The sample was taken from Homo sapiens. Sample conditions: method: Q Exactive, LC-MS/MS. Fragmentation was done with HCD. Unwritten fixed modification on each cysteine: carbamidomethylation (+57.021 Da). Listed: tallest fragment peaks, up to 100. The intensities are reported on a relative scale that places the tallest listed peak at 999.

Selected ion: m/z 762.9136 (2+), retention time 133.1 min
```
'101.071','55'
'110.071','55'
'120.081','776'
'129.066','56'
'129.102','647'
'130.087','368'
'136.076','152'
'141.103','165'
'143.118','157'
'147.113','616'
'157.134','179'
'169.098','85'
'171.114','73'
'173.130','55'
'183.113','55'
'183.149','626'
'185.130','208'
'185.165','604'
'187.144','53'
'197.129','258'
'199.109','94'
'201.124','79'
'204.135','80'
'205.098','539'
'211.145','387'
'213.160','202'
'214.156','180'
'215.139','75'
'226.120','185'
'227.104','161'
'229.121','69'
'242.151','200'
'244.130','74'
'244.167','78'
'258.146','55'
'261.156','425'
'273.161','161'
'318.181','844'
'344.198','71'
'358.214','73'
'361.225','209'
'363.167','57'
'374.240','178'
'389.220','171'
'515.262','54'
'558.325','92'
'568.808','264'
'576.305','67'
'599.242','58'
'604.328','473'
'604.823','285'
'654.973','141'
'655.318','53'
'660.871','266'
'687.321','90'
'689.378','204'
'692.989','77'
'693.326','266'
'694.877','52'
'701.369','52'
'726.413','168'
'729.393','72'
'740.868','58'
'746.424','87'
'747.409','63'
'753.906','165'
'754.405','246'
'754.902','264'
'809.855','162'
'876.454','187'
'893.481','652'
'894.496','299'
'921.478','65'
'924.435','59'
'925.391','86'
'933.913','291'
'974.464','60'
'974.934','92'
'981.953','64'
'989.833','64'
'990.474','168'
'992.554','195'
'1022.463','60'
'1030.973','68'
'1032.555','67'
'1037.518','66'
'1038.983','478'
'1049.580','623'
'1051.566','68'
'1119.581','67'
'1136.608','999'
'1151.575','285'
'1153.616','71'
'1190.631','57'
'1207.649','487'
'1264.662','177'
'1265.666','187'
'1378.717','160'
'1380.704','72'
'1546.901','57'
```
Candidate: FGLASGVFTRDINK, probability 0.99
Molecular formula: C69H109N19O20 | Theoretical neutral mass: 1523.8096 Da | Precursor mass error: +2.0 ppm | Intensity explained: 61% | Backbone bonds with an ion: 11 of 13 | Protein: Cytosolic 10-formyltetrahydrofolate dehydrogenase (ALDH1L1, O75891) | Protein positions: 832-845 | Stretches of unproven order: T9-D11
Interpreted peaks:
120.08	immonium F
129.10	y1-H2O
130.09	y1-NH3
143.12	int(GL-CO)
147.11	y1
157.13	int(LA-CO)
171.11	int(GL)
185.13	int(LA)
201.12	int(DI-CO)
205.10	b2
229.12	int(DI)
242.15	int(GLA)
244.13	y2-NH3
261.16	y2
318.18	b3
361.23	a4
374.24	y3
389.22	b4
515.26	b6-H2O
568.81	y10(2+)
576.31	b11(2+)
604.33	y11(2+)
660.87	y12(2+)
689.38	y13(2+)
729.39	y6-NH3
746.42	y6
753.91	prec-H2O(2+)
754.41	prec-NH3(2+)
754.90	prec-NH3(2+) iso1
876.45	y7-NH3
893.48	y7
992.55	y8
1032.56	y9-NH3
1049.58	y9
1119.58	y10-NH3
1136.61	y10
1151.58	b11
1190.63	y11-NH3
1207.65	y11
1264.66	b12
1265.67	b12 iso1
1378.72	b13